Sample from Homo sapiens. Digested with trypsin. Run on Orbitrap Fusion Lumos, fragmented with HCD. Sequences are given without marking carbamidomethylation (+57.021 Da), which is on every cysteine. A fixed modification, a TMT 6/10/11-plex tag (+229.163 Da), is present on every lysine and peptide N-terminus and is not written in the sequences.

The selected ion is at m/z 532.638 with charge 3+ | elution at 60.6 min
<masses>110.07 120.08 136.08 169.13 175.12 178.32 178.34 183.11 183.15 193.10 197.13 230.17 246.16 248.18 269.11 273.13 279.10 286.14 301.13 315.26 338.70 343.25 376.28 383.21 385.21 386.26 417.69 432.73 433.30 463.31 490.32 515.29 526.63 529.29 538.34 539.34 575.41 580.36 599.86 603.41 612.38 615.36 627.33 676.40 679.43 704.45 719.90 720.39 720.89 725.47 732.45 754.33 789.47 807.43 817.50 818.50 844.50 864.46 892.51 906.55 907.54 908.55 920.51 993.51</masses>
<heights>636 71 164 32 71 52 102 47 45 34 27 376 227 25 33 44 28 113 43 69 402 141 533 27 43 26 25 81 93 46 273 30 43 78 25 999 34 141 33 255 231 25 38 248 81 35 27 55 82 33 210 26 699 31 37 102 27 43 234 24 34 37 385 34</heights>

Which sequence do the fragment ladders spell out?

The precursor has m/z 532.638 and charge 3+, which gives a neutral mass of 1594.892 Da.

y fragments, read from the C-terminus, starting with one water and one proton (19.018):
y1 376.28: +357.26 = K(+229.16)
y2 539.34: +163.06 = Y
y3 676.40: +137.06 = H
y4 807.43: +131.03 = M
y5 864.46: +57.03 = G
y6 993.51: +129.05 = E
Intact peptide (MH+) less the final y ion: 602.39 = an unresolved gap

Beginning at a proton (1.007), read the b ions from the N-terminus:
b1 343.25: +342.24 = L/I with the terminal +229.16
b2 490.32: +147.07 = F
b3 603.41: +113.09 = L/I
b4 732.45: +129.04 = E
b5 789.47: +57.02 = G
b6 920.51: +131.04 = M
Subtracting water and the last b ion from MH+: 657.38 = an unresolved gap

The matching sequence is LFLEGMHYK, which has a calculated mass of 1594.895 Da. The ladders do not distinguish L from I.

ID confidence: 0.99
Fragment matches: {"539.34": "y2", "789.47": "b5", "110.07": "immonium H", "376.28": "y1", "338.70": "y3++", "920.51": "b6", "230.17": "tag ion", "490.32": "b2", "603.41": "b3", "676.40": "y3", "892.51": "a6", "732.45": "b4", "136.08": "immonium Y", "343.25": "b1", "432.73": "y5++", "529.29": "b7++", "120.08": "immonium F", "315.26": "a1", "273.13": "internal HY-CO", "526.63": "prec-H2O+++", "864.46": "y5", "301.13": "internal HY", "627.33": "y8++", "704.45": "a4", "993.51": "y6", "575.41": "a3", "269.11": "internal MH", "807.43": "y4"}